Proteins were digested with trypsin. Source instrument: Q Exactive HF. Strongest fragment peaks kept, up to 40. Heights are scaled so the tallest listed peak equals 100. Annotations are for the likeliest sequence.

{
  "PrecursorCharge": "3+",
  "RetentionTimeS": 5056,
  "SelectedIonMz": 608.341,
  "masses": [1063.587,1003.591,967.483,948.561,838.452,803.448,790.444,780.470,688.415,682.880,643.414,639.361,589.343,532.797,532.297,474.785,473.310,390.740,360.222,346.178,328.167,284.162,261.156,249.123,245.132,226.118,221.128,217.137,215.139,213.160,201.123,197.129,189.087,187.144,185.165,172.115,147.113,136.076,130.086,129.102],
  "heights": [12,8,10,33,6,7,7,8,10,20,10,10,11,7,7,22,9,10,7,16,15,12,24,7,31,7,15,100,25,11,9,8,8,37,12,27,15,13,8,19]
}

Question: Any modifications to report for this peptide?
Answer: None to report.

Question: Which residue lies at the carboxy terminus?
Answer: K, lysine.

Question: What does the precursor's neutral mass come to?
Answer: Neutral mass: 1822.001 Da; formula: (m/z − 1.00728) × 3.

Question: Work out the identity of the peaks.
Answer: y(1) (147.113), y(2) (261.156), y(3) (360.222), y(4) (473.310), y(6) (643.414), y(7) (780.470), y(7)^2 (390.740), y(9) (948.561), y(9)^2 (474.785), y(10) (1063.587), y(10)^2 (532.297), y(12)^2 (639.361), y(13)^2 (682.880), b(2) (245.132), b(3) (346.178), y(1)-18 (129.102), y(1)-17 (130.086), b(3)-18 (328.167), a(2) (217.137), int. VL-28 (185.165), int. LT-28 (187.144), int. ST (189.087), int. LT-18 (197.129), int. LS (201.123), int. VL (213.160), int. LT (215.139), int. PAHAVL (589.343), y(10)^2 iso1 (532.797)

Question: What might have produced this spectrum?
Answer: MLTLSTLDPAHAVLVNK 0.99

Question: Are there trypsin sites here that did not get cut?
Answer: Zero missed sites.

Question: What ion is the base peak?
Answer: m/z 217.137 = a(2); the first 2 residues (ML), charge 1+, minus CO.

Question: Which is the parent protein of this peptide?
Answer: Glycine N-acyltransferase-like protein (LOC518623, F1MXS3), residues 166 to 182; number of other genes with the same peptide: 1.